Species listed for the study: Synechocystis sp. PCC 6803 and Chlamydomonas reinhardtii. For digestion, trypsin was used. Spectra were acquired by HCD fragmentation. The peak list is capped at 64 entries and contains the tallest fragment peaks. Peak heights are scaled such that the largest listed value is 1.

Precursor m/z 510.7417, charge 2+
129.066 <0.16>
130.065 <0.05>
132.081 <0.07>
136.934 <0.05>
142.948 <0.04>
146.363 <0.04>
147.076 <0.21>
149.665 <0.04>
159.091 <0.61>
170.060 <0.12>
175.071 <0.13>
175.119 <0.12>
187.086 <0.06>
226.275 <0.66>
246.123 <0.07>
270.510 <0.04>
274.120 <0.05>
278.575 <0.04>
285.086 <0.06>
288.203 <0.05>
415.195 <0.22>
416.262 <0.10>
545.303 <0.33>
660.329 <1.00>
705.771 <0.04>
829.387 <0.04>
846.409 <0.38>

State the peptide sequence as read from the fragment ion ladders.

Charge 2+ and m/z 510.7417 put the neutral mass of the precursor at 1019.469 Da.

y ladder (C-terminus first), start = water + proton (19.018):
y1 175.119: +156.101 = R
y2 288.203: +113.084 = L/I
y3 416.262: +128.059 = Q
y4 545.303: +129.041 = E
y5 660.329: +115.026 = D
y6 846.409: +186.080 = W
Beyond the last y ion, up to the whole peptide (MH+): 174.07 = possibly S + S

So far the sequence reads (174.07 Da)WDEQLR, with masses in place of the unread parts. Leu and Ile weigh the same, so both are written L.

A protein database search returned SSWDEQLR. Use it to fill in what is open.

SS weighs 174.064, for the gap of 174.07.
Total: 1019.467 Da calculated, 1019.469 Da from the precursor.

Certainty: 0.99
Peak assignments:
147.08  a2
159.09  Imm-W
175.07  b2
175.12  y1
246.12  internal-SW-CO
274.12  internal-SW
288.20  y2
415.20  y6-NH3++
416.26  y3
545.30  y4
660.33  y5
829.39  y6-NH3
846.41  y6